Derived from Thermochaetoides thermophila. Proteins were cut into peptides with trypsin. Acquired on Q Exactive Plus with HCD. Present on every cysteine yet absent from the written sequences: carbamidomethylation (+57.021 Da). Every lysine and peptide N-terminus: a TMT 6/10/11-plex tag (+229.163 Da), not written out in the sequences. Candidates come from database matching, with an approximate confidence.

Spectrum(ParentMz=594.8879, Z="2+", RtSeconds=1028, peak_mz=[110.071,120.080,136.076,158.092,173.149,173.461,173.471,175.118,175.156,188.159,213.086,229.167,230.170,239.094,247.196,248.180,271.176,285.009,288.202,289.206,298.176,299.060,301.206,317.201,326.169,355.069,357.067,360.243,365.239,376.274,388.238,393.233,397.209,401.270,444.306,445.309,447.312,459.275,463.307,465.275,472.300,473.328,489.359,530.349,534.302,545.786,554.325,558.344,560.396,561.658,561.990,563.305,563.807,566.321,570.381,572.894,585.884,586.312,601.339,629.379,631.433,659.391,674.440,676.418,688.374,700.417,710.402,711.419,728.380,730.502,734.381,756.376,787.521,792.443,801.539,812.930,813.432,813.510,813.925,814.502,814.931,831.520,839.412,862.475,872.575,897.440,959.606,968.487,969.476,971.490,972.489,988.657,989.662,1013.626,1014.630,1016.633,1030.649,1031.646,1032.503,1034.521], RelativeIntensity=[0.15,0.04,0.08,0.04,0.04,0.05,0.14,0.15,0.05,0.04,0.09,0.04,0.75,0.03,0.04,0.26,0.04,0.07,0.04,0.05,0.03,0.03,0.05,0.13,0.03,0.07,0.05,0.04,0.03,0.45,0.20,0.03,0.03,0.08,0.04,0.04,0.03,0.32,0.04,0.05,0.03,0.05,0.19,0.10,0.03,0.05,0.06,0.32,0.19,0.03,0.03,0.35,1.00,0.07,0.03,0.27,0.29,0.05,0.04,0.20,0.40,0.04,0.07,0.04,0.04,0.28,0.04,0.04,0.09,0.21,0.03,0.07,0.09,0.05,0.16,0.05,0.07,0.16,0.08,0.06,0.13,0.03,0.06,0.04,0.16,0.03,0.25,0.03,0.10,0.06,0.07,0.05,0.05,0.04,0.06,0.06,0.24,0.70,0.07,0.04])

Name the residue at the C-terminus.
Residue: lysine (K).

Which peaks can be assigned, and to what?
cleaved tag 230.17, a1 289.21, b1 317.20, y1 376.27, y2 489.36, a3 530.35, b3 558.34, y3 560.40, p-H2O^2 585.88, b4 629.38, y4 631.43, b5 700.42, y6 872.58

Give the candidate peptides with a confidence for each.
SQLAALK
Est. probability: 0.90
Also possible: nothing close

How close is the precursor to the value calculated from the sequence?
The theoretical m/z is 594.8895, which gives an error of -2.6 ppm.